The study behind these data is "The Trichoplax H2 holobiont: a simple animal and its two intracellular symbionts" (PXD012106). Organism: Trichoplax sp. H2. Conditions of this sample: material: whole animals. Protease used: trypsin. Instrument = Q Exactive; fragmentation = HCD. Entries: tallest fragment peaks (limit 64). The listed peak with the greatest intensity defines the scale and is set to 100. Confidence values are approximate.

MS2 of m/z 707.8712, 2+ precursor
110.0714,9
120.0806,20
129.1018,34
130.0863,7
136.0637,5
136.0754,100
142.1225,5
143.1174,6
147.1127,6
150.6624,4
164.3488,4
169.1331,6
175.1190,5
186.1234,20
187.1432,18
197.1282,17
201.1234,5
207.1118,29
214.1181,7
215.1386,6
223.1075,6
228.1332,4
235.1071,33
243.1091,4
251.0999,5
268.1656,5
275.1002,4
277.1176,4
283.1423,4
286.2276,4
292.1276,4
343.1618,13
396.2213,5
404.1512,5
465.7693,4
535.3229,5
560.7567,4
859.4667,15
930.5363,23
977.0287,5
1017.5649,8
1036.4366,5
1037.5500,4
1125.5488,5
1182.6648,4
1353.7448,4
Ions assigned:
* 136.0754 = imm(Y)
* 129.1018 = y1-H2O
* 235.1071 = b2
* 207.1118 = a2
* 930.5363 = y8
* 120.0806 = imm(F)
* 1017.5649 = y9
* 130.0863 = y1-NH3
* 147.1127 = y1
* 223.1075 = YS-CO internal
* 396.2213 = PANI internal
* 251.0999 = YS internal
* 535.3229 = y4
* 228.1332 = NI internal
* 465.7693 = y8^2
Proposed peptides:
- YAYSPANIIQFK | 90%
Backbone bonds with an ion: 5 of 11 | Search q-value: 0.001 | Order taken from the database: Y1-A2, P5-I8, I9-F11